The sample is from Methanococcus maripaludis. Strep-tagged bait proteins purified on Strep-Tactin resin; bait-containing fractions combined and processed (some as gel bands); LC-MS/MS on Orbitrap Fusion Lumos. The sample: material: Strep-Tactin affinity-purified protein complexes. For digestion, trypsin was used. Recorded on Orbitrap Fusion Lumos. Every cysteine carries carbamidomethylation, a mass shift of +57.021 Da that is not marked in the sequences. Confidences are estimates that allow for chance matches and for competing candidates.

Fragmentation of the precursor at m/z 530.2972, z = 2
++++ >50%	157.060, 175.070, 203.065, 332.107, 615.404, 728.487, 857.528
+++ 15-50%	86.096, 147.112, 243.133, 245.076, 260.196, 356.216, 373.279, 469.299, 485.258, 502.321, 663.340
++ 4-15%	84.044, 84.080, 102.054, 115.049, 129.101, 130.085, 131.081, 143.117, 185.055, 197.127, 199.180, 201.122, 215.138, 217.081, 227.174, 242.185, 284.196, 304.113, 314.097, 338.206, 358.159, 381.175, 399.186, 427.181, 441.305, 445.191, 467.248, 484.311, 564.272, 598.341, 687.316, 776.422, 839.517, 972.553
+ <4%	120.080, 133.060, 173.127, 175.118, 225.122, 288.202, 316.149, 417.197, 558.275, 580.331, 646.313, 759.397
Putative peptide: SDELLEIIK
Conf.: 0.99
Mods: none; Precursor error: -5.7 ppm; Explained intensity: 80%; Observed mass: 1058.580 Da
Assigned peaks:
| m/z | ion |
|---|---|
| 147.112 | y1 |
| 260.196 | y2 |
| 373.279 | y3 |
| 502.321 | y4 |
| 615.404 | y5 |
| 728.487 | y6 |
| 857.528 | y7 |
| 972.553 | y8 |
| 203.065 | b2 |
| 332.107 | b3 |
| 445.191 | b4 |
| 558.275 | b5 |
| 687.316 | b6 |
| 129.101 | y1-18 |
| 130.085 | y1-17 |
| 242.185 | y2-18 |
| 484.311 | y4-18 |
| 839.517 | y7-18 |
| 185.055 | b2-18 |
| 314.097 | b3-18 |
| 427.181 | b4-18 |
| 175.070 | a2 |
| 304.113 | a3 |
| 417.197 | a4 |
| 199.180 | internal LL-28 |
| 215.138 | internal EL-28 |
| 217.081 | internal DE-28 |
| 225.122 | internal EL-18 |
| 227.174 | internal LL |
| 243.133 | internal EL |
| 245.076 | internal DE |
| 338.206 | internal ELL-18 |
| 356.216 | internal ELL |
| 358.159 | internal DEL |
| 469.299 | internal LLEI |
| 485.258 | internal ELLE |
| 84.044 | Imm-E-18 |
| 84.080 | Imm-K-17 |
| 86.096 | Imm-L/I |
| 102.054 | Imm-E |